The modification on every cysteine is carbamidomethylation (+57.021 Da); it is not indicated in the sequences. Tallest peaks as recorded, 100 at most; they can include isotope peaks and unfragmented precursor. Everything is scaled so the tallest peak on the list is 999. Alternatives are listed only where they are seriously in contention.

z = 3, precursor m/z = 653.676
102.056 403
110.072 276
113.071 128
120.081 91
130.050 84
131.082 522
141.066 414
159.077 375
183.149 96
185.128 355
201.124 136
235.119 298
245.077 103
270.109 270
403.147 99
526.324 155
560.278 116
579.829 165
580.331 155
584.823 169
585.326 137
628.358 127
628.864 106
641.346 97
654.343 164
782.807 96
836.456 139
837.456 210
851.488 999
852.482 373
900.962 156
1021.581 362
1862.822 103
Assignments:
185.128  y1 +R[Label:13C(6)15N(4)]
526.324  y4 +LLD
641.346  y5 +D
851.488  y7 +PL
579.829  y10^2 +HGI
628.358  y11^2 +P
836.456  y15^2
159.077  b2 +GT
403.147  b4 +ED
141.066  b2-18
270.109  b3-18
131.082  a2
235.119  PH internal
245.077  ED internal
102.056  imm E
110.072  imm H
580.331  y10^2+i
628.864  y11^2+i
Rank 1: GTEDITSPHGIPLDLLDR[Label:13C(6)15N(4)] (near certain, 99%)
Cleavages seen: 9 of 17
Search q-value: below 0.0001
Protein: RuvB-like 1 (RUVBL1, Q9Y265)
Location: 340-357
Precursor neutral mass: 1958.006 Da
Stretches of unproven order: G1-T2, I5-S7, H9-I11, P12-L13, L15-D17

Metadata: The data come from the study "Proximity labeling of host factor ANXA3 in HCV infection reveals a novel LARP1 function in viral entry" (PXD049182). The study looks for host proteins near annexin A3 (ANXA3) in hepatitis C virus-infected hepatoma cells, using BioID2 proximity labeling with SILAC quantification. ANXA3-BioID2 or BioID2-only cells, HCV-infected or uninfected, were biotin-labeled. Recorded for this sample: organism: Homo sapiens; hepatitis C virus; strain: Huh7.5; material: cell lysate streptavidin pull-down; extract: biotinylated proteins, streptavidin enrichment, in-gel trypsin digest. The peptides result from digestion with trypsin. Instrument: Q Exactive; fragmentation: HCD.